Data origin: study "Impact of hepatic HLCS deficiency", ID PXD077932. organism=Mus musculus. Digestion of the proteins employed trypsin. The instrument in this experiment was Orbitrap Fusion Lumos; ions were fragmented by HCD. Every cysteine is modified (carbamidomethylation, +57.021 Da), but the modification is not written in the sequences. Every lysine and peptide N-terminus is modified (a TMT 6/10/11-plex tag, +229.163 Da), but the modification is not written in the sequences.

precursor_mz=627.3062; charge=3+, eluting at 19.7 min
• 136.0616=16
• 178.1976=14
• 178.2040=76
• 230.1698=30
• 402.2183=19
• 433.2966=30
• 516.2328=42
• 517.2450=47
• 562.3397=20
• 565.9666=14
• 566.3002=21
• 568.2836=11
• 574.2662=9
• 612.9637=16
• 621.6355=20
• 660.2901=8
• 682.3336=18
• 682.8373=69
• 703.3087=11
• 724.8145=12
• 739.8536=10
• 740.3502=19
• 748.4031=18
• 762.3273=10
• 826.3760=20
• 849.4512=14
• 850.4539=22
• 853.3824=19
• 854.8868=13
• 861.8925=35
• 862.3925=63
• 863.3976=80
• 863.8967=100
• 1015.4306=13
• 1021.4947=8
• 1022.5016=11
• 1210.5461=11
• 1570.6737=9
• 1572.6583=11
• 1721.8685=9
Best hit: GDDGERGDTGEEGK
Estimated probability: 99%
Elemental formula: C69[13C]8H124N20[15N]2O32
Error: +0.4 ppm
Explained intensity: 30%
Backbone bonds with an ion: 9 of 13
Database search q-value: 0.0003
Protein's organism: Mus musculus
Neutral mass: 1878.897 Da
Residues the ladder does not order: G1-D2, G7-D8, G10-E11, G13-K14
Peak identities: 433.30 y2 +GK, 562.34 y3 +E, 748.40 y5 +GE, 849.45 y6 +T, 1021.49 y8 +GD, 682.33 y11^2+ +GER, 739.85 y12^2+ +D, 402.22 b2 +GD, 517.25 b3 +D, 574.27 b4 +G, 703.31 b5 +E, 516.23 b8^2+ +RGD, 621.64 p-NH3^3+, 230.17 cleaved tag